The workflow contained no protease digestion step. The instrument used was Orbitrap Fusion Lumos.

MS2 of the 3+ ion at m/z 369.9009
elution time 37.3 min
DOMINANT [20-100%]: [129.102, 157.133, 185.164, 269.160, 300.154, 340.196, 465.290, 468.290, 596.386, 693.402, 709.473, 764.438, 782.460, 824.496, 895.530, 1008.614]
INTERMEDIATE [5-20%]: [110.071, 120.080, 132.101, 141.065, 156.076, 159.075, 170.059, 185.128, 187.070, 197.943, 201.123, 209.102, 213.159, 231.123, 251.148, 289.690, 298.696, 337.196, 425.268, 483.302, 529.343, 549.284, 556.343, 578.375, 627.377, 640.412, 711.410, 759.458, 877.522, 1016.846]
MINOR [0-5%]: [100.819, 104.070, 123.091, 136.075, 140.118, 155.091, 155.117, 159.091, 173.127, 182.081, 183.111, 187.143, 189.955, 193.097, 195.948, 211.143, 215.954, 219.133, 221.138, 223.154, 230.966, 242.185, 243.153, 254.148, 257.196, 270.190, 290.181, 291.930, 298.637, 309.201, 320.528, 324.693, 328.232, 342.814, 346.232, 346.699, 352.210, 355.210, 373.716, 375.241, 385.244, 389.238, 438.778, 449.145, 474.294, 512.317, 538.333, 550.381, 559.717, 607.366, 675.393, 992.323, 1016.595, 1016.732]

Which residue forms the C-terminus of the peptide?
It is leucine or isoleucine (L/I).

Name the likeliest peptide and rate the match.
VLADIKKAHL
Match confidence: high, 99%

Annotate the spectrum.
{"imm. H": 110.071, "y1+": 132.101, "internal LA-CO": 157.133, "internal AD-CO": 159.075, "internal LA": 185.128, "a2+": 185.164, "internal AD": 187.070, "internal AH": 209.102, "b2+": 213.159, "internal IK": 242.185, "y2-H2O+": 251.148, "internal KK": 257.196, "y2+": 269.160, "y5-NH3++": 290.181, "y5++": 298.696, "internal LAD": 300.154, "internal KKA": 328.232, "internal KAH": 337.196, "y3+": 340.196, "internal KKAH": 465.290, "y4+": 468.290, "y5+": 596.386, "y6+": 709.473, "y7+": 824.496, "y8-H2O+": 877.522, "y8+": 895.530, "y9+": 1008.614}

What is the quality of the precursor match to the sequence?
Calculated m/z: 369.9010; error: -0.3 ppm.

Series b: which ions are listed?
b2.

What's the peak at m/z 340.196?
m/z 340.196 is identified as y3+, representing the last 3 residues (AHL), charge 1+.